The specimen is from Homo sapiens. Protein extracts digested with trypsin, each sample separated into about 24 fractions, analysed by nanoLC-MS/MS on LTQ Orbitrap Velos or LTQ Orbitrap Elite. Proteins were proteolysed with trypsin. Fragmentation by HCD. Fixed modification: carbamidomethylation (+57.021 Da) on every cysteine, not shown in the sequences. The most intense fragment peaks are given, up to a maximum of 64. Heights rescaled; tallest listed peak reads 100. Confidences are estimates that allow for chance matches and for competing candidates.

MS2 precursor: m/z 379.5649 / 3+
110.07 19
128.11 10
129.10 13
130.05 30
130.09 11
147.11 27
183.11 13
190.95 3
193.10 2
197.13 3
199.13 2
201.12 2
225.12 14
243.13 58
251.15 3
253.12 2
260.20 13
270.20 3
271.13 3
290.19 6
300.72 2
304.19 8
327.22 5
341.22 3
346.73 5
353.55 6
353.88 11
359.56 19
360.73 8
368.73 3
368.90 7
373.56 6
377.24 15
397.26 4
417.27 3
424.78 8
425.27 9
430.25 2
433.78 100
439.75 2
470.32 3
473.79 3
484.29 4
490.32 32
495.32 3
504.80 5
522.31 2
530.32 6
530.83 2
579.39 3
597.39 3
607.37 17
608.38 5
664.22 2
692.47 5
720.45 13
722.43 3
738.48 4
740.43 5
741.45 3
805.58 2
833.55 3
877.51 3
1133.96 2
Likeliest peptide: (+42.01)-DLLRLSHLK
Confidence in the match: near certain, 99%
Mods: acetylation on the N-terminus | Cleavages seen: 7 of 8 | Source protein: RNA-binding protein RO60 (RO60, P10155) | Stretches of unproven order: R4-L5
Peak identities: 433.78 = y7 2+ | 243.13 = a2 | 490.32 = y8 2+ | 130.05 = a1 | 147.11 = y1 | 110.07 = H immonium | 377.24 = y6 2+ | 260.20 = y2 | 183.11 = int. LS-H2O | 129.10 = y1-H2O | 130.09 = y1-NH3 | 425.27 = y7-NH3 2+ | 424.78 = y7-H2O 2+ | 373.56 = parent-H2O 3+ | 290.19 = y5-H2O 2+ | 740.43 = b6 | 327.22 = y8 3+ | 397.26 = y3 | 484.29 = y4 | 251.15 = int. HL | 270.20 = int. LR | 368.73 = y6-NH3 2+ | 271.13 = b2 | 253.12 = b2-H2O | 201.12 = int. LS | 430.25 = b7-H2O 2+ | 199.13 = y3 2+